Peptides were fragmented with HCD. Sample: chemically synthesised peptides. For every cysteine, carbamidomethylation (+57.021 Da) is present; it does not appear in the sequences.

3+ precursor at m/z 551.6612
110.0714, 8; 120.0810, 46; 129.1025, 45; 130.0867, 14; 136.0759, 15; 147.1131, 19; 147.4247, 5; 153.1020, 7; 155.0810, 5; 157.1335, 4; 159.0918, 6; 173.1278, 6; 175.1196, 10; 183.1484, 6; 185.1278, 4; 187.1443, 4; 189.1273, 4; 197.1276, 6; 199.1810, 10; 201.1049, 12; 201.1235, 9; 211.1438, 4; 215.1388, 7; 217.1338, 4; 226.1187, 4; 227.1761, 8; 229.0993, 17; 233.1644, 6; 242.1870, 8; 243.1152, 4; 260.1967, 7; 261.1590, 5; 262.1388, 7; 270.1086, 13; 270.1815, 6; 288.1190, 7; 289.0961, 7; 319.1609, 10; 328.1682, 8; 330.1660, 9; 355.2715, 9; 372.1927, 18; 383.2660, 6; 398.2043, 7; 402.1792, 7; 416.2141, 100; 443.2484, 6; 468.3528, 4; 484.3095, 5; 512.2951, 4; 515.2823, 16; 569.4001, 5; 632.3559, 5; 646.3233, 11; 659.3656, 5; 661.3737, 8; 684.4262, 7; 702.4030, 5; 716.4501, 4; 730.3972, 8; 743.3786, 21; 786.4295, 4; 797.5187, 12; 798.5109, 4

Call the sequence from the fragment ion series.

Precursor (3+) at m/z 551.6612: neutral mass 1651.962 Da.

y-ion ladder, read starting at the C-terminus, from H2O plus a proton (19.018):
y1 147.1131: +128.0953 = K
y2 262.1388: +115.0257 = D
y3 319.1609: +57.0221 = G
y4 416.2141: +97.0532 = P
y5 515.2823: +99.0682 = V
y6 646.3233: +131.0410 = M
y7 743.3786: +97.0553 = P
Mass difference, last y ion to MH+: 909.59 = a gap, left open

We read the b series from the N-terminus, starting from a proton (1.007):
b2 242.1870: +241.1797 = a gap (could be K + L/I, in either order)
b3 355.2715: +113.0845 = L/I
b4 468.3528: +113.0813 = L/I
b5 569.4001: +101.0473 = T
b7 797.5187: +228.1186 = a gap (could be D + L/I, or E + V, in either order)

Across the two ladders, b 797.5187 to the complement of y 743.3786: 113.08 = L/I

That gives [241.1797 Da]LLT[228.1186 Da]LPMVPGDK; these steps do not settle the rest. Any L could be I.

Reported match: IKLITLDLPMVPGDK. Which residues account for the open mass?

241.1797 Da is IK, whose residues add up to 241.179.
228.1186 Da is LD, whose residues add up to 228.111.
The peptide's calculated mass is 1651.958 Da.

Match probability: 99%
Fragment assignments: 147.1131 = y1; 262.1388 = y2; 319.1609 = y3; 416.2141 = y4; 515.2823 = y5; 646.3233 = y6; 743.3786 = y7; 372.1927 = y7 2+; 242.1870 = b2; 355.2715 = b3; 468.3528 = b4; 569.4001 = b5; 797.5187 = b7; 129.1025 = y1-H2O; 130.0867 = y1-NH3; 398.2043 = y4-H2O; 270.1086 = internal PGD; 328.1682 = internal PMV; 330.1660 = internal TLD; 443.2484 = internal ITLD